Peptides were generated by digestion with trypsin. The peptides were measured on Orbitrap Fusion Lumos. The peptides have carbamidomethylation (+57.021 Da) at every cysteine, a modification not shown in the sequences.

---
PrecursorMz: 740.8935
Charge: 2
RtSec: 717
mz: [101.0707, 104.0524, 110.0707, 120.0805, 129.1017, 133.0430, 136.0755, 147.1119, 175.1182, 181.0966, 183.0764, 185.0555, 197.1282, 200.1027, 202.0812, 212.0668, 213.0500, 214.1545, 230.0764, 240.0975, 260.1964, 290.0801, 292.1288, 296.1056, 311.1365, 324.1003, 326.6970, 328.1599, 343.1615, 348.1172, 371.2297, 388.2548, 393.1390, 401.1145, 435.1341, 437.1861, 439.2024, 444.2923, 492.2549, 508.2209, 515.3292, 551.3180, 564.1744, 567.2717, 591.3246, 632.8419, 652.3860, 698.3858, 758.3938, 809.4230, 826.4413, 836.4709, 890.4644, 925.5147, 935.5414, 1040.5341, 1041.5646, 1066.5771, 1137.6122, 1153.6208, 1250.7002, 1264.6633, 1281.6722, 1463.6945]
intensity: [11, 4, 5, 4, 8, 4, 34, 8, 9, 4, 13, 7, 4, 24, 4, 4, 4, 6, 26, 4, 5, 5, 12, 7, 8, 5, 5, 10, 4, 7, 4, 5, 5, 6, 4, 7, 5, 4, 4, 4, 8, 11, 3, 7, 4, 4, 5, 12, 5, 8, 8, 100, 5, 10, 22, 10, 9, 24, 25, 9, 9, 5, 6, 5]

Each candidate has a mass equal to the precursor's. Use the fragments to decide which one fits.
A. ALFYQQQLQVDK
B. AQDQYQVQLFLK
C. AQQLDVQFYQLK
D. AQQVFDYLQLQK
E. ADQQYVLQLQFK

Choice C (AQQLDVQFYQLK). The counts of b and y ions that match are 1 for A, 4 for B, 12 for C, 6 for D and 1 for E.

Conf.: secure, 99%
Peak assignments: imm Y = 136.08 | b2 = 200.10 | b2-NH3 = 183.08 | y5 = 698.39 | imm Q = 101.07 | y4 = 551.32 | b3 = 328.16 | y7 = 925.51 | y8 = 1040.53 | y9 = 1153.62 | y6 = 826.44 | b3-NH3 = 311.14 | y1-H2O = 129.10 | y1 = 147.11 | y6-NH3 = 809.42 | y10 = 1281.67 | y2 = 260.20 | y3 = 388.25 | y10-NH3 = 1264.66 | int. DVQ = 343.16 | imm F = 120.08 | y3-NH3 = 371.23